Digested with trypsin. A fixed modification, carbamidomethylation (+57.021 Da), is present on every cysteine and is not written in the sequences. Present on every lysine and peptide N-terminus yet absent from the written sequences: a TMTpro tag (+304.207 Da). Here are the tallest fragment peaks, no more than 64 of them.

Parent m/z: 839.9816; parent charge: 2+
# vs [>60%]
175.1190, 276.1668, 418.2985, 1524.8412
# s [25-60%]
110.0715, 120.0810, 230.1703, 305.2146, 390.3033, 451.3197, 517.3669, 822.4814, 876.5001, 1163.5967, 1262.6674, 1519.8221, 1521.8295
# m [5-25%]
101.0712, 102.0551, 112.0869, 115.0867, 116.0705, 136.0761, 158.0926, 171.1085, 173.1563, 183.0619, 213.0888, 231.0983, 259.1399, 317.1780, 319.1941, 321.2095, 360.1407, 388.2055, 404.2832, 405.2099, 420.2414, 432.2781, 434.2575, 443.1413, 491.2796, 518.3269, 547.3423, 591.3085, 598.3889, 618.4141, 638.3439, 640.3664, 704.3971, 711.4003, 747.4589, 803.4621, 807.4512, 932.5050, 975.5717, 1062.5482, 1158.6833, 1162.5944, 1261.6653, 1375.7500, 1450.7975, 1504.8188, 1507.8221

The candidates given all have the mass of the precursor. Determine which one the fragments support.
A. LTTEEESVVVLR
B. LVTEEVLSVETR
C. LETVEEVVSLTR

B, peptide LVTEEVLSVETR. Matched b and y ion counts: 4 for A, 15 for B and 10 for C.

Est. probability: 0.99
Ions assigned: 175.1190 (y1+), 276.1668 (y2+), 405.2099 (y3+), 591.3085 (y5+), 704.3971 (y6+), 803.4621 (y7+), 932.5050 (y8+), 1162.5944 (y10+), 1261.6653 (y11+), 418.2985 (b1+), 517.3669 (b2+), 618.4141 (b3+), 747.4589 (b4+), 876.5001 (b5+), 975.5717 (b6+), 158.0926 (y1-NH3+), 259.1399 (y2-NH3+), 390.3033 (a1+), 360.1407 (int(TEE)), 102.0551 (immonium E), 112.0869 (immonium R-NH3), 305.2146 (whole tag)